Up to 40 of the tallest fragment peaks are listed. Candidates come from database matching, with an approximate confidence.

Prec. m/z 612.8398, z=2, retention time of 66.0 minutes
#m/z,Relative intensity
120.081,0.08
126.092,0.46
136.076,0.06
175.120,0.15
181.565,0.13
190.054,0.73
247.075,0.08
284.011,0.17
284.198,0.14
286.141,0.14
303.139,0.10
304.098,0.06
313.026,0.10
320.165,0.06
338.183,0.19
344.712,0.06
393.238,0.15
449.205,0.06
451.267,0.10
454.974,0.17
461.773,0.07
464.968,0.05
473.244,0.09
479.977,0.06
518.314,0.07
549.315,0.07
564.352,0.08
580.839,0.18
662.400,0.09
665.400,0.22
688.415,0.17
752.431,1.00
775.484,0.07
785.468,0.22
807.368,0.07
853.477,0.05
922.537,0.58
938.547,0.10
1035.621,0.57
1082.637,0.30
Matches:
1. [+42.0106]-M[+15.9949]IK[+42.0106]STLIYR | confident, 99%
Modified residues: acetylation on the N-terminus, oxidation on M1 and acetylation on K3
Elemental formula: C55H93N13O16S
Calculated monoisotopic mass: 1223.6584 Da
Precursor mass error: +5.4 ppm
Share of listed intensity explained: 66%
Backbone bonds with an ion: 8 of 8
Organism: Saccharomyces cerevisiae
Observed mass: 1223.665 Da
Interpreted peaks:
imm(K(ac)-NH3): 126.092
imm(Y): 136.076
y1: 175.120
b1: 190.054
IK[+42.0106] internal: 284.198
b2: 303.139
y2: 338.183
y3: 451.267
y7²⁺: 461.773
b3: 473.244
y8²⁺: 518.314
y4: 564.352
p-CH4SO²⁺: 580.839
y5: 665.400
y6: 752.431
y7: 922.537
y8: 1035.621

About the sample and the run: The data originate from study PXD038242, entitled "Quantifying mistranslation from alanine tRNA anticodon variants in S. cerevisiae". Sample: Saccharomyces cerevisiae. Conditions of this sample: material: cells; medium: medium lacking leucine and uracil. Peptides were generated by digestion with trypsin. These are HCD spectra acquired on Orbitrap Eclipse.